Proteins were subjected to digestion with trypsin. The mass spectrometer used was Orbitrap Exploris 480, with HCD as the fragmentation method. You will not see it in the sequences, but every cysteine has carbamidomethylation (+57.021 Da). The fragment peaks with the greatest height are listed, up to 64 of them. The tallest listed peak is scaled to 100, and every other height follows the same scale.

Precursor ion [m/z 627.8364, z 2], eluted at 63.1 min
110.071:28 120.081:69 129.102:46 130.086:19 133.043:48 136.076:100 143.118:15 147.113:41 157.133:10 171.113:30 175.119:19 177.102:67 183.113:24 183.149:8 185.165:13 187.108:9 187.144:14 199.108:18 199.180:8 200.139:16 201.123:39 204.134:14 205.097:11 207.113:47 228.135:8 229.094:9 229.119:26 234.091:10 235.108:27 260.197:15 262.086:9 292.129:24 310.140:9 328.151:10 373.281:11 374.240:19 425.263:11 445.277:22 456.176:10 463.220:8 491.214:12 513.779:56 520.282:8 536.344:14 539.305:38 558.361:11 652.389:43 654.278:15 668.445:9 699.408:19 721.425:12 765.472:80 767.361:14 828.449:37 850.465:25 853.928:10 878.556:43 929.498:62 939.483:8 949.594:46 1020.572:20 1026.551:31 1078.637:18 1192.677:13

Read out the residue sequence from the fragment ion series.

Precursor at m/z 627.8364 and 2+, hence neutral mass 1253.658 Da.

y ladder as read from the C-terminus, with water plus a proton (19.018) as the base:
y1 147.113: +128.095 = K
y2 260.197: +113.084 = L/I
y3 373.281: +113.084 = L/I
y4 536.344: +163.063 = Y
y5 699.408: +163.064 = Y
y6 828.449: +129.041 = E
y7 929.498: +101.049 = T
y8 1026.551: +97.053 = P
Spacing between the final y ion and MH+: 228.11 = a gap, perhaps D + L/I, or E + V

These singly charged ions give only part of the sequence: [228.11]PTEYYLLK. I and L are not distinguished.

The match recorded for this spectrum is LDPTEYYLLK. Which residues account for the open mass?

228.11 = LD (calculated 228.111)
Total: 1253.654 Da calculated, 1253.658 Da from the precursor.

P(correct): 99%
Annotated peaks: 129.10: y_1-H2O, 130.09: y_1-NH3, 136.08: immonium Y, 147.11: y_1, 201.12: a_2, 229.12: b_2, 260.20: y_2, 310.14: int PTE-H2O, 328.15: int PTE, 373.28: y_3, 456.18: int EYY, 491.21: int PTEY, 513.78: y_8²⁺, 536.34: y_4, 654.28: int PTEYY, 699.41: y_5, 767.36: int PTEYYL, 828.45: y_6, 929.50: y_7, 1026.55: y_8